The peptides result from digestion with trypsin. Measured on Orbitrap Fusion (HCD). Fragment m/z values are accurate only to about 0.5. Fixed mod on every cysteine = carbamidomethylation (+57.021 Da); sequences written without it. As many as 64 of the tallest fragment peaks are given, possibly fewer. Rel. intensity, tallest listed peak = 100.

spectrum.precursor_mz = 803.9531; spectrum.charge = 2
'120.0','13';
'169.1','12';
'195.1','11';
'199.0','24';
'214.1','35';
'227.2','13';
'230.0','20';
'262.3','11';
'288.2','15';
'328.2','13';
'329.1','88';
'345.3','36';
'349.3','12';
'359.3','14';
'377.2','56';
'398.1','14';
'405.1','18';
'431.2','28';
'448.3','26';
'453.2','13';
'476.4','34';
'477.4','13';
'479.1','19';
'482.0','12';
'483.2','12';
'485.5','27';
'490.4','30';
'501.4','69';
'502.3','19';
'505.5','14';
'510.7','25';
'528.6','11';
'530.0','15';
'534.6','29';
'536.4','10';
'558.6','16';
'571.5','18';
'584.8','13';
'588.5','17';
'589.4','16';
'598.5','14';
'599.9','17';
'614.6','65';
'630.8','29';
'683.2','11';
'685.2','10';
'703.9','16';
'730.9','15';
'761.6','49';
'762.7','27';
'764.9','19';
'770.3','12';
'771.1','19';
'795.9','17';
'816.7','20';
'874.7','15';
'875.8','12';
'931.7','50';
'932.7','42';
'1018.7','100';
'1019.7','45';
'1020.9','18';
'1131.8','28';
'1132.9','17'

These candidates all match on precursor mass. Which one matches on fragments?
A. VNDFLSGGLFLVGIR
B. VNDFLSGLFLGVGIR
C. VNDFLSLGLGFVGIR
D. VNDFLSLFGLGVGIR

Chosen: B (VNDFLSGLFLGVGIR).

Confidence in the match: 0.99
What each peak is: 288.2: y2; 345.3: y3; 501.4: y5; 614.6: y6; 761.6: y7; 874.7: y8; 931.7: y9; 1018.7: y10; 1131.8: y11; 214.1: b2; 329.1: b3; 476.4: b4; 571.5: b5-H2O; 448.3: a4; 120.0: imm(F); 477.4: b4 M+1; 502.3: y5 M+1; 762.7: y7 M+1; 1019.7: y10 M+1; 1132.9: y11 M+1